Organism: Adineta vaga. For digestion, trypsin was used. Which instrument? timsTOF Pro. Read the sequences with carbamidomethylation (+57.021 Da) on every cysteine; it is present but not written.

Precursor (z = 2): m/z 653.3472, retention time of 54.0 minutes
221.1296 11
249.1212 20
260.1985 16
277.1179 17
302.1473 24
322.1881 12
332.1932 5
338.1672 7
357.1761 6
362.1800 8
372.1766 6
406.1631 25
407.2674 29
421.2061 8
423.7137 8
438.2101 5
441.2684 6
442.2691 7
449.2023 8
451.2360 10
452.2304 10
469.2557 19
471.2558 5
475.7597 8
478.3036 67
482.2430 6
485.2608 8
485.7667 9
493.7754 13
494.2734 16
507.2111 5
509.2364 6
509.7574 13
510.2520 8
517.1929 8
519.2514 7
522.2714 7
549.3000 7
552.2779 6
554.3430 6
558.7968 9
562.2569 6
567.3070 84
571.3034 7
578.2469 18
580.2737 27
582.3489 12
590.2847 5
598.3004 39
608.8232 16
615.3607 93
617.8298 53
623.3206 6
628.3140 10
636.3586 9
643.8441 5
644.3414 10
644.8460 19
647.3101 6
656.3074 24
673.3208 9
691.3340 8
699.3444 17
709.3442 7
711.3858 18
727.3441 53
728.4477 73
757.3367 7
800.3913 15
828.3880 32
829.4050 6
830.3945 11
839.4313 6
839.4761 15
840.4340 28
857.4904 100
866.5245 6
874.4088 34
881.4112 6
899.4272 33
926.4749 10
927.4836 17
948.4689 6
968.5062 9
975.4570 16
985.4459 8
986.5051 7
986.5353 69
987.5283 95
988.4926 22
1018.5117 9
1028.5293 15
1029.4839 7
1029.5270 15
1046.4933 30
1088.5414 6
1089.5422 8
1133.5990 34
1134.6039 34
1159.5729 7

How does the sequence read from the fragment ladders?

The 2+ precursor ion, m/z 653.3472, has neutral mass 1304.680 Da.

y series, read from the C-terminus, starting from water plus a proton (19.018):
y2 260.1985: +241.1807 = a gap, perhaps K + L/I
y3 407.2674: +147.0689 = F
y4 478.3036: +71.0362 = A
y5 615.3607: +137.0571 = H
y6 728.4477: +113.0870 = L/I
y7 857.4904: +129.0427 = E
y8 986.5353: +129.0449 = E
y9 1133.5990: +147.0637 = F
Remainder from the last y ion to MH+: 172.09 = a gap, perhaps A + T

From the N-terminus, the b series, with one proton (1.007) as its origin:
b ion 449.2023: +448.1950 = unidentified residues
b ion 578.2469: +129.0446 = E
b ion 691.3340: +113.0871 = L/I
b ion 828.3880: +137.0540 = H
b ion 899.4272: +71.0392 = A
b ion 1046.4933: +147.0661 = F
b ion 1159.5729: +113.0796 = L/I
MH+ minus water minus the last b ion: 128.10 = K

From these steps alone: [gap 172.09]FEELHAFLK. Any L could be I.

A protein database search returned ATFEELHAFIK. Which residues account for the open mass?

- AT: calculated 172.085, observed 172.09
Total: 1304.676 Da calculated, 1304.680 Da from the precursor.

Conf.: confident, 99%
Marked peaks: y7 at 857.4904 | y5 at 615.3607 | y9²⁺ at 567.3070 | y6 at 728.4477 | y8 at 986.5353 | y4 at 478.3036 | y10²⁺ at 617.8298 | y9 13C at 1134.6039 | y9 at 1133.5990 | b8 at 899.4272 | b7 at 828.3880 | b9 at 1046.4933 | y3 at 407.2674 | internal FEE at 406.1631 | b3-H2O at 302.1473 | internal LHAF at 469.2557 | b5 at 578.2469 | internal FE at 277.1179 | y8²⁺ 13C at 494.2734 | y2 at 260.1985 | y10-H2O²⁺ at 608.8232 | a7 at 800.3913 | y7-H2O at 839.4761 | y8²⁺ at 493.7754 | internal LHA at 322.1881 | precursor-H2O²⁺ at 644.3414 | b6-H2O at 673.3208 | y8-H2O at 968.5062 | y8-NH3²⁺ 13C at 485.7667 | y9-NH3²⁺ at 558.7968 | y8-NH3²⁺ at 485.2608 | a4 at 421.2061 | b4 at 449.2023 | b6 at 691.3340 | b10 at 1159.5729 | internal EEL at 372.1766 | b8-H2O at 881.4112 | internal EELH at 509.2364 | internal TFEE at 507.2111